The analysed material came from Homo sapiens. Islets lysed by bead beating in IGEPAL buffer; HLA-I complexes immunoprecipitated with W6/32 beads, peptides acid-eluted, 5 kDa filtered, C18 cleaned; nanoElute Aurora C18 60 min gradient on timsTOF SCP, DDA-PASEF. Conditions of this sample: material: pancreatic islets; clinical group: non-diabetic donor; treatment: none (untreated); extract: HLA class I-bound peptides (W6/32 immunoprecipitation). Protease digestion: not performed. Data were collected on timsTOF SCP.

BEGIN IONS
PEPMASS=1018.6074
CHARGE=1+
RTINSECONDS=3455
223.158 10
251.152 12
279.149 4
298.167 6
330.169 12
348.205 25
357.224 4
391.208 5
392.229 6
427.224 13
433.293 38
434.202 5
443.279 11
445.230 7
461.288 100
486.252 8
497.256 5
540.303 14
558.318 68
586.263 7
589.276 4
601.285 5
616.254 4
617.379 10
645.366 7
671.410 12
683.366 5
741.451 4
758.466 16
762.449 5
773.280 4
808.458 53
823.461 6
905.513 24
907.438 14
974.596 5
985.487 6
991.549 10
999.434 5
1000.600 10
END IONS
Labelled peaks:
- b_4, 461.288
- y_7, 808.458
- a_4, 433.293
- b_3, 348.205
- y_8, 905.513
- b_7, 758.466
- y_5-H2O, 540.303
- int PSLE, 427.224
- int SLE, 330.169
- y_6, 671.410
- int HL, 251.152
- b_4-H2O, 443.279
- a_6, 617.379
- parent-H2O, 1000.600
- int HL-CO, 223.158
- b_6, 645.366
Peptide: LPHLPSLEI
How sure: secure
Theoretical neutral mass: 1017.5859 Da
Mass error: +14.0 ppm
Bond coverage: 6 of 8
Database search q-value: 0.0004
Protein match: 5'-3' exoribonuclease 2 (XRN2, Q9H0D6)
Neutral mass: 1017.600 Da